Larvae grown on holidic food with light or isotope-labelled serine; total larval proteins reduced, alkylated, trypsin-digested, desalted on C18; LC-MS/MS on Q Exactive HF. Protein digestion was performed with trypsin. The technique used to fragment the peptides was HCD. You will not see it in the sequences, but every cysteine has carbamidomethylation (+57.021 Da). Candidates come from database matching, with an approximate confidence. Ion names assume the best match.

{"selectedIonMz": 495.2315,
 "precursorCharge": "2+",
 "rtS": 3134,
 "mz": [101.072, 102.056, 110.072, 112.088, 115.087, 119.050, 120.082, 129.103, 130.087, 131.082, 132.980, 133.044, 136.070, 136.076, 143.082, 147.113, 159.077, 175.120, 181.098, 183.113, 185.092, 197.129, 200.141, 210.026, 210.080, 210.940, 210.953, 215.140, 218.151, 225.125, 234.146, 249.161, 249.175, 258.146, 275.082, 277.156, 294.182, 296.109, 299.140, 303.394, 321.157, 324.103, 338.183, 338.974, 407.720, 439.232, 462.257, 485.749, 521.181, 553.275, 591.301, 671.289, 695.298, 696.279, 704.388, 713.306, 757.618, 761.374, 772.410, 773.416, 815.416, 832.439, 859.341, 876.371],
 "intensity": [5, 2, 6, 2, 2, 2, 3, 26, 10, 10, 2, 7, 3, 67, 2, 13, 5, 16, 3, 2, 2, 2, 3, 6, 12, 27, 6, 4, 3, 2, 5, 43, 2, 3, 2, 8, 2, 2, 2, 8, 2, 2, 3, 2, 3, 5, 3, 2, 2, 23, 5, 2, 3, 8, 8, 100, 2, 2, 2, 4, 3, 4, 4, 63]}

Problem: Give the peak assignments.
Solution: y1 = 175.120, y2 = 338.183, y3 = 439.232, y4 = 553.275, y5 = 713.306, y6 = 876.371, b2 = 277.156, y2-NH3 = 321.157, y5-H2O = 695.298, y5-NH3 = 696.279, y6-NH3 = 859.341, a2 = 249.161, internal CN = 275.082, internal YC-CO = 296.109, internal YC = 324.103, imm. R-NH3 = 112.088, imm. C(cam) = 133.044, imm. Y = 136.076

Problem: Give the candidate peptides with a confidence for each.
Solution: IYCNTYR [99%]

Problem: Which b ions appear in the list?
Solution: b2.

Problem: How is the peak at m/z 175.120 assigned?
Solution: The signal at m/z 175.120 is annotated y1: the last residue (R), charge 1+.

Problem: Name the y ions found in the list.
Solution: y1, y2, y3, y4, y5 and y6.

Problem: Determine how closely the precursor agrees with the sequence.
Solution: The theoretical m/z is 495.2291, which gives an error of +4.8 ppm.